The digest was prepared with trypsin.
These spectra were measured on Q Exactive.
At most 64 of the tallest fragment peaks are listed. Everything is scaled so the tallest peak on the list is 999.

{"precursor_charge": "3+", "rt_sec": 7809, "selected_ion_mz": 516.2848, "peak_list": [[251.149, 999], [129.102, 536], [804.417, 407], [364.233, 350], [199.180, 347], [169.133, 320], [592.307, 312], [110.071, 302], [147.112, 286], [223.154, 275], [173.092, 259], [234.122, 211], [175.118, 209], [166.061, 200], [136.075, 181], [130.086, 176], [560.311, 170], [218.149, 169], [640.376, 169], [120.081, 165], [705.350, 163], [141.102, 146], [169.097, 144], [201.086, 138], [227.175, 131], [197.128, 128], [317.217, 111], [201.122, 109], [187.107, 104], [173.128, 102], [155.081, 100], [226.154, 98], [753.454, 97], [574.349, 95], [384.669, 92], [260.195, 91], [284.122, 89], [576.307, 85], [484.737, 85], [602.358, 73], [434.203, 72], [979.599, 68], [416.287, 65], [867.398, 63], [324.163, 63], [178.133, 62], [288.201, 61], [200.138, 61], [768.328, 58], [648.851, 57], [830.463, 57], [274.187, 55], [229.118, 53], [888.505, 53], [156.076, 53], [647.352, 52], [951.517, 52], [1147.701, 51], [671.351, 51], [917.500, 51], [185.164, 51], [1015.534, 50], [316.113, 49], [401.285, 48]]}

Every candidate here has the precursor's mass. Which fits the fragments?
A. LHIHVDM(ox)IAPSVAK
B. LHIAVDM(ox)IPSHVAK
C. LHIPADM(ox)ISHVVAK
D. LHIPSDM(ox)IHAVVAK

Candidate C: LHIPADM(ox)ISHVVAK.

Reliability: very strong, 99%
Fragment assignments:
110.071 → immonium H
129.102 → y(1)-H2O+
130.086 → y(1)-NH3+
147.112 → y(1)+
200.138 → y(2)-H2O+
201.122 → y(2)-NH3+
218.149 → y(2)+
223.154 → a(2)+
251.149 → b(2)+
284.122 → internal PAD
317.217 → y(3)+
324.163 → internal SHV
364.233 → b(3)+
416.287 → y(4)+
560.311 → y(11)-CH4SO++
592.307 → y(11)++
640.376 → y(6)+
647.352 → b(6)+
648.851 → y(12)++
753.454 → y(7)+
951.517 → y(9)-CH4SO+